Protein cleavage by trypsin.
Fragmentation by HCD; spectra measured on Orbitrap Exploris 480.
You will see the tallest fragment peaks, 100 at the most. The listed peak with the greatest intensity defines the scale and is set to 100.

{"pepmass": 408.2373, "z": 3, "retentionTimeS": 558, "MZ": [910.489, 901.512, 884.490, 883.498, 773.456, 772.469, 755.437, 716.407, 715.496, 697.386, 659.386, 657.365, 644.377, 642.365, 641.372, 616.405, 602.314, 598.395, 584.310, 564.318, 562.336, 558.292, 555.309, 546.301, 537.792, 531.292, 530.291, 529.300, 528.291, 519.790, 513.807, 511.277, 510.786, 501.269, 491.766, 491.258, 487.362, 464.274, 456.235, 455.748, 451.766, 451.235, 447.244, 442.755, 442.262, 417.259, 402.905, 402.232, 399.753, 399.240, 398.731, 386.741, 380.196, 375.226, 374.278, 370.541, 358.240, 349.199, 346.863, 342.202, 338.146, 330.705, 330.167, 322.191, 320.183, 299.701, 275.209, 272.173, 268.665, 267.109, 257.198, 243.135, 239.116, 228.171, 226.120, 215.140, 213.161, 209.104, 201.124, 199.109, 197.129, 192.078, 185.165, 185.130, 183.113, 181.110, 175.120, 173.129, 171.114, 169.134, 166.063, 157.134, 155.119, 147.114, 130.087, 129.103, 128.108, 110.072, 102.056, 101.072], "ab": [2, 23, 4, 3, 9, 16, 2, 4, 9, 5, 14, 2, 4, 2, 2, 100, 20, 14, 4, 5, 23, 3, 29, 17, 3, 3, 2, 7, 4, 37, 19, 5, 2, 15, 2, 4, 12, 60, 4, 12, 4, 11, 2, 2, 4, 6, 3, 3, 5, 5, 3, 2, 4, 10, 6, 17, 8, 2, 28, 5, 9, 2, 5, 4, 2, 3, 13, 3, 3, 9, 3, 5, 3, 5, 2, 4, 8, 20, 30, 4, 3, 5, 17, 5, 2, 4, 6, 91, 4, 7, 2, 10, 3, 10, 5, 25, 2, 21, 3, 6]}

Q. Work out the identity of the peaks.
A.
519.790 → y8++
555.309 → y9++
346.863 → y8+++
129.103 → y1-H2O+
901.512 → y7+
110.072 → imm. H
370.541 → y9+++
546.301 → y4+
772.469 → y6+
659.386 → y5+
451.235 → b4+
157.134 → a2+
147.114 → y1+
338.146 → AHE internal
417.259 → y3+
564.318 → b5+
511.277 → y8-NH3++
185.130 → b2+
130.087 → y1-NH3+
399.240 → IER internal
528.291 → y4-H2O+
442.262 → y7-H2O++
884.490 → y7-NH3+
322.191 → b3+
380.196 → HEI internal
102.056 → imm. E
402.232 → parent-H2O+++
883.498 → y7-H2O+
386.741 → y6++
442.755 → y7-NH3++
510.786 → y8-H2O++
642.365 → y5-NH3+
641.372 → y5-H2O+
755.437 → y6-NH3+
226.120 → b4++
530.291 → b9-NH3++

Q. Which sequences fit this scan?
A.
- IAHEIIERNK	0.99